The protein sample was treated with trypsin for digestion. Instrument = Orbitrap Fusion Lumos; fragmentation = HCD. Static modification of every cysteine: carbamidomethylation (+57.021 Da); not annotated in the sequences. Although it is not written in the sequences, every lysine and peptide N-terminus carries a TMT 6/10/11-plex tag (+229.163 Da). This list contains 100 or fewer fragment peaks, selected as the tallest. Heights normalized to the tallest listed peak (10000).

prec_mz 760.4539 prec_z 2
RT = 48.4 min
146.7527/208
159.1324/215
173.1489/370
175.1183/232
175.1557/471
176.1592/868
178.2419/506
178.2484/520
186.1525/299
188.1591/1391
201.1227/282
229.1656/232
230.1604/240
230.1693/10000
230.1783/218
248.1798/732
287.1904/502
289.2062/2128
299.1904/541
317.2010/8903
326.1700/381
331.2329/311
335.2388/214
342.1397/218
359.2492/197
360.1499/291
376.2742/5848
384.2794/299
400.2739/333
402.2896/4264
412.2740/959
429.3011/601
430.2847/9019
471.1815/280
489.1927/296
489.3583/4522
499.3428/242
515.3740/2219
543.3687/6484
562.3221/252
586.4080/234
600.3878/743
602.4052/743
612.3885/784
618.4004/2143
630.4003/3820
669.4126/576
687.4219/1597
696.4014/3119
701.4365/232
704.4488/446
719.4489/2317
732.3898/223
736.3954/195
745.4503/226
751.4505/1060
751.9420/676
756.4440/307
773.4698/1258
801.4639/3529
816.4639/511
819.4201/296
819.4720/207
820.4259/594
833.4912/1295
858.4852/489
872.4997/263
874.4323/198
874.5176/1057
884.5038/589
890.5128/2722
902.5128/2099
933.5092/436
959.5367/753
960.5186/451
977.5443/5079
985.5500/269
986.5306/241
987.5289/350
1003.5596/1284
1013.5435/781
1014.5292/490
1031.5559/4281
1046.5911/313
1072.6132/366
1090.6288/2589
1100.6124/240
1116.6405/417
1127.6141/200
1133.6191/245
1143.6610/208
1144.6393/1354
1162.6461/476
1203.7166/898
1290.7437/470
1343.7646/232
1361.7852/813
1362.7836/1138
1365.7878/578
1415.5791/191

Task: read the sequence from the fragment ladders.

At charge 2+, a precursor m/z of 760.4539 gives a neutral mass of 1518.893 Da.

Start at 19.018 (water plus a proton) and follow the y series from the C-terminus:
y1 376.2742: +357.2564 = K(+229.16)
y2 489.3583: +113.0841 = L/I
y3 618.4004: +129.0421 = E
y4 719.4489: +101.0485 = T
y5 833.4912: +114.0423 = N
y6 890.5128: +57.0216 = G
y7 977.5443: +87.0315 = S
y8 1090.6288: +113.0845 = L/I
y9 1203.7166: +113.0878 = L/I
Last y ion to whole peptide (MH+): 316.18 = S with the terminal +229.16

Reading from the N-terminal end, the b series starts at a proton (1.007):
b1 317.2010: +316.1937 = S with the terminal +229.16
b2 430.2847: +113.0837 = L/I
b3 543.3687: +113.0840 = L/I
b4 630.4003: +87.0316 = S
b5 687.4219: +57.0216 = G
b6 801.4639: +114.0420 = N
b7 902.5128: +101.0489 = T
b8 1031.5559: +129.0431 = E
b9 1144.6393: +113.0834 = L/I
Final b -> MH+ less water: 357.25 = K(+229.16)

Sequence matched: SLLSGNTELK (theoretical mass 1518.902 Da). The steps do not tell L from I, so the letters chosen there are not shown by the ladders.

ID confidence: firm
Assignments: 201.1227 [LS internal], 230.1693 [intact tag], 289.2062 [a1], 317.2010 [b1], 359.2492 [y1-NH3], 360.1499 [SGNT internal], 376.2742 [y1], 402.2896 [a2], 412.2740 [b2-H2O], 430.2847 [b2], 489.3583 [y2], 515.3740 [a3], 543.3687 [b3], 600.3878 [y3-H2O], 602.4052 [a4], 612.3885 [b4-H2O], 618.4004 [y3], 630.4003 [b4], 669.4126 [b5-H2O], 687.4219 [b5], 701.4365 [y4-H2O], 719.4489 [y4], 751.4505 [precursor-H2O 2+], 751.9420 [precursor-NH3 2+], 773.4698 [a6], 801.4639 [b6], 816.4639 [y5-NH3], 833.4912 [y5], 872.4997 [y6-H2O], 874.5176 [a7], 884.5038 [b7-H2O], 890.5128 [y6], 902.5128 [b7], 959.5367 [y7-H2O], 960.5186 [y7-NH3], 977.5443 [y7], 1003.5596 [a8], 1013.5435 [b8-H2O], 1014.5292 [b8-NH3], 1031.5559 [b8], 1072.6132 [y8-H2O], 1090.6288 [y8], 1116.6405 [a9], 1127.6141 [b9-NH3], 1144.6393 [b9], 1203.7166 [y9]